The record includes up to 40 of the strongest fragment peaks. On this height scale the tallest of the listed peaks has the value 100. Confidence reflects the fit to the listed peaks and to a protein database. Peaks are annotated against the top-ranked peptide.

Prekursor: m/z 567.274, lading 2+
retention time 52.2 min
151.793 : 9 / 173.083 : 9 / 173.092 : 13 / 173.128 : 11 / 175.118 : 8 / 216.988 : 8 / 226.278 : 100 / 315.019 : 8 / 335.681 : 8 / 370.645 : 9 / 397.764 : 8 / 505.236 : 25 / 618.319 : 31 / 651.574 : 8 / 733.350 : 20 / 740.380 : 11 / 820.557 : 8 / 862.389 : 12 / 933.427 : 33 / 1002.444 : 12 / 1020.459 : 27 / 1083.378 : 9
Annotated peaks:
175.118 y1
505.236 y5
618.319 y6
733.350 y7
862.389 y8
933.427 y9
1020.459 y10
1002.444 y10-H2O
173.128 a2
Assignment: LSAEDLSGADR (confident)
Elemental formula: C45H76N14O20; Monoisotopic mass: 1132.5360 Da; Explained intensity: 47%; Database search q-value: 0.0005; From protein: LsmAD domain-containing protein (CHLRE_01g063997v5, A0A2K3E8H7); Location: 137-147; Taxon: Chlamydomonas reinhardtii; Observed mass: 1132.533 Da

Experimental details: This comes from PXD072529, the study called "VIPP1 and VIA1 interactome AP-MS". Species listed for the study: Synechocystis sp. PCC 6803 and Chlamydomonas reinhardtii. The sample: extract: co-immunoprecipitation eluate, in-gel trypsin digest. The enzyme used for digestion was trypsin. Fragmentation mode: HCD.